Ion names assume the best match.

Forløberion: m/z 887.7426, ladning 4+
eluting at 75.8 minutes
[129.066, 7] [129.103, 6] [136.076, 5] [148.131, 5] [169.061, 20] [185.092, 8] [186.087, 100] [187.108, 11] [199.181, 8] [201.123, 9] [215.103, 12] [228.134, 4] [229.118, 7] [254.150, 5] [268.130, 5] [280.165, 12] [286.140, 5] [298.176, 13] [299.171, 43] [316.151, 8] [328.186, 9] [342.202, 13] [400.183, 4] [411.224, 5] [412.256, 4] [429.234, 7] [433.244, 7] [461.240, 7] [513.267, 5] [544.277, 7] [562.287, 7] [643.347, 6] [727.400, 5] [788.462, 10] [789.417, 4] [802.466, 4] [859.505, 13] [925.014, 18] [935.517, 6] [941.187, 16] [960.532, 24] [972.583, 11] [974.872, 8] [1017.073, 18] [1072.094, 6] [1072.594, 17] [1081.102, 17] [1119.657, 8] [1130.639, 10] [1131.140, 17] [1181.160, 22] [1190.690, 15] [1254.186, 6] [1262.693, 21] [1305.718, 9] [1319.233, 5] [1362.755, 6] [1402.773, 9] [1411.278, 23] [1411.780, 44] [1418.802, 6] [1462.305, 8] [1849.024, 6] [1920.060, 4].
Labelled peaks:
y7: 788.462
y8 +A: 859.505
y9 +L: 972.583
y10 +F: 1119.657
y11 +A: 1190.690
y12 +D: 1305.718
y13 +L: 1418.802
y15++ +GK: 802.466
y18 +GTS: 1849.024
y18++: 925.014
y19 +A: 1920.060
y19++: 960.532
y20++ +L: 1017.073
y21++ +Q: 1081.102
y22++ +V: 1130.639
y23++ +T: 1181.160
y24++ +Y: 1262.693
y25++ +L: 1319.233
y26++ +S: 1362.755
y27++ +P: 1411.278
y27+++: 941.187
y28+++ +T: 974.872
b2 +GQ: 186.087
b3 +I: 299.171
b4 +I: 412.256
b7 +DVT: 727.400
y1-H2O: 129.103
y2-NH3: 201.123
y21-H2O++: 1072.094
y21-NH3++: 1072.594
y24-NH3++: 1254.186
y27-NH3++: 1402.773
b2-NH3: 169.061
internal-AG: 129.066
internal-PS: 185.092
internal-DV-CO: 187.108
internal-DV: 215.103
internal-VQ: 228.134
internal-ID: 229.118
internal-TPS-H2O: 268.130
internal-VTP-H2O: 280.165
internal-TPS: 286.140
internal-VTP: 298.176
internal-DVT: 316.151
internal-IDV: 328.186
internal-IID: 342.202
internal-IDVT: 429.234
internal-PSLY: 461.240
internal-PSLYT: 562.287
imm(Y): 136.076
y22++ isotope: 1131.140
y27++ isotope: 1411.780
Matches:
1) GQIIDVTPSLYTVQLAGTSGKLDAFLASIRDVAK [near certain]
Mods: none
Chemical formula: C159H263N41O50
Calculated mass: 3546.9297 Da
Share of listed intensity explained: 91%
Backbone bonds with an ion: 22 of 33
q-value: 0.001
Organism: Escherichia coli
Observed mass: 3546.941 Da

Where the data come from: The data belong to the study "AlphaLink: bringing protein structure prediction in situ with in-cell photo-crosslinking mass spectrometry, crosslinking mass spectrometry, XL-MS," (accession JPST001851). Sample: Escherichia coli. Recorded for this sample: run type: fraction series; strain: K12; material: cells; treatment: photo-leucine labelling and in-cell UV crosslinking; dose: 0.75 mM photo-leucine; time: 22 h growth; medium: M9 minimal medium with 0.2% glucose; extract: membrane fraction, crosslinked peptides enriched by SCX and SEC; fraction: SCX18_SEC6. Peptides were generated by digestion with trypsin. Recorded on Orbitrap Fusion Lumos.